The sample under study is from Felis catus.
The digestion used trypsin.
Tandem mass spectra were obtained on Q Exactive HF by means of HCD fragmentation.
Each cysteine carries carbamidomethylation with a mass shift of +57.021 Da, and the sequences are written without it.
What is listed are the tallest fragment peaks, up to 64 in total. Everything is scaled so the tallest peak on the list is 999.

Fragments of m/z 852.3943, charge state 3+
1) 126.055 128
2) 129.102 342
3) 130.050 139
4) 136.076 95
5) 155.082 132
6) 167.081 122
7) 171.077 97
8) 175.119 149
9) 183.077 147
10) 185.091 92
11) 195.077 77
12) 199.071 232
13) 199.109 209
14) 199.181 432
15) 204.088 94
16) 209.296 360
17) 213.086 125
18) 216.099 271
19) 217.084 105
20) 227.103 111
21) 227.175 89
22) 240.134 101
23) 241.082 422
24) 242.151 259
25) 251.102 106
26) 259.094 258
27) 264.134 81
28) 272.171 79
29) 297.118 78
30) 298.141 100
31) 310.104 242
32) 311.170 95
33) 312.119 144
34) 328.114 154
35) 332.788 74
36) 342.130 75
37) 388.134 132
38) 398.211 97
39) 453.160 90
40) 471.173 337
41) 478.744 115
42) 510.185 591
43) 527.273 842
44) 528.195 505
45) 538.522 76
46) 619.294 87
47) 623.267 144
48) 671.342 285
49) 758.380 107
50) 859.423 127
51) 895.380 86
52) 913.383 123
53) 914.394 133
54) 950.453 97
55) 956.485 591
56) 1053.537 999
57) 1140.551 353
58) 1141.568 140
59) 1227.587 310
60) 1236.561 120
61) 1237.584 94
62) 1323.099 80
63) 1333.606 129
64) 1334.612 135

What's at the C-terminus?
The residue is arginine (R).

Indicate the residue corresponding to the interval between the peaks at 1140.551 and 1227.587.
They sit 87.036 apart, and that matches serine (S) (residue mass 87.032).

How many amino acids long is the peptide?
Length: 25 residues.

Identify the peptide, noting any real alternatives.
(-17.03)-QAEDTISNASSQLSSPPTSPQSSPR, high, 99%

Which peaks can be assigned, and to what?
175.119: y_1, 272.171: y_2, 671.342: y_6, 758.380: y_7, 859.423: y_8, 956.485: y_9, 478.744: y_9++, 1053.537: y_10, 527.273: y_10++, 1140.551: y_11, 1227.587: y_12, 183.077: b_2, 312.119: b_3, 528.195: b_5, 913.383: b_9, 510.185: b_5-H2O, 623.267: b_6-H2O, 895.380: b_9-H2O, 155.082: a_2, 167.081: SP-H2O internal, 185.091: SP internal, 199.071: DT-H2O internal, 199.109: PT internal, 216.099: SQ internal, 217.084: DT internal, 242.151: QL internal, 914.394: b_9 M+1

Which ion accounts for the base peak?
The signal at m/z 1053.537 is annotated y_10: the last 10 residues (PPTSPQSSPR), charge 1+.

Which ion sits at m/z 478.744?
m/z 478.744, ion y_9++, the last 9 residues (PTSPQSSPR), charge 2+.

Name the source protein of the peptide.
Rap guanine nucleotide exchange factor 2 (RAPGEF2, A0ABI7X5I5), residues 1262 to 1286.

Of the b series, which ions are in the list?
b2, b3, b5 and b9.